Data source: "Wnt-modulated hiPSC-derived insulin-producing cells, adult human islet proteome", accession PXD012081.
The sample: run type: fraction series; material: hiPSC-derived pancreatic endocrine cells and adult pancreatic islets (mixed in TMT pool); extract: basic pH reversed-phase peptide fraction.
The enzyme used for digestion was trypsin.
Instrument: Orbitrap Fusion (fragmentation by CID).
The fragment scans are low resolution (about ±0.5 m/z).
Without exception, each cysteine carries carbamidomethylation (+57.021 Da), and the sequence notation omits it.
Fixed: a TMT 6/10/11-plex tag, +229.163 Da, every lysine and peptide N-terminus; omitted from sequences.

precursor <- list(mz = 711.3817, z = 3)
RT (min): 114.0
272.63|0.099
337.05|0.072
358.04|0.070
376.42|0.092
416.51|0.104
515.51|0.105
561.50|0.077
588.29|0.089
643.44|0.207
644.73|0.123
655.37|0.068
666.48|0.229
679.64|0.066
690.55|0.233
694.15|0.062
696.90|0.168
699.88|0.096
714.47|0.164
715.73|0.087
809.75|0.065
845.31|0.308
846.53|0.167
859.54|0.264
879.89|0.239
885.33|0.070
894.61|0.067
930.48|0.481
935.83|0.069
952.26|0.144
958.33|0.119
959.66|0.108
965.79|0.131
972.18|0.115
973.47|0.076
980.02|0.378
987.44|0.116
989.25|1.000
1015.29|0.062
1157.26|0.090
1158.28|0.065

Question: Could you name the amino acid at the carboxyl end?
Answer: Arginine [R].

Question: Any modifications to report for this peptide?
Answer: None.

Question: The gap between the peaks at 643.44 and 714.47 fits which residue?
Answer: They sit 71.03 apart, and that matches alanine (A) (residue mass 71.04).

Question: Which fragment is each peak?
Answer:
272.63 y4²⁺
337.05 y5²⁺
588.29 y10²⁺
644.73 y11²⁺
809.75 y14²⁺
416.51 b2
515.51 b3
643.44 b4
714.47 b5
845.31 b6
666.48 b11²⁺
930.48 b15²⁺
655.37 y5-NH3

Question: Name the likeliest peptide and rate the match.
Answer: GEVQAMLGQSTEELRVR 0.99

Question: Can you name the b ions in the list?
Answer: b2, b3, b4, b5, b6, b11 and b15.

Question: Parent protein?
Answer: Apolipoprotein E (APOE, P02649), residues 138 to 154.

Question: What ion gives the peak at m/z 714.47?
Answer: The ion observed at m/z 714.47 is b5. It represents the first 5 residues (GEVQA), charge 1+.

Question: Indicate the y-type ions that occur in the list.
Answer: y4, y5, y10, y11 and y14.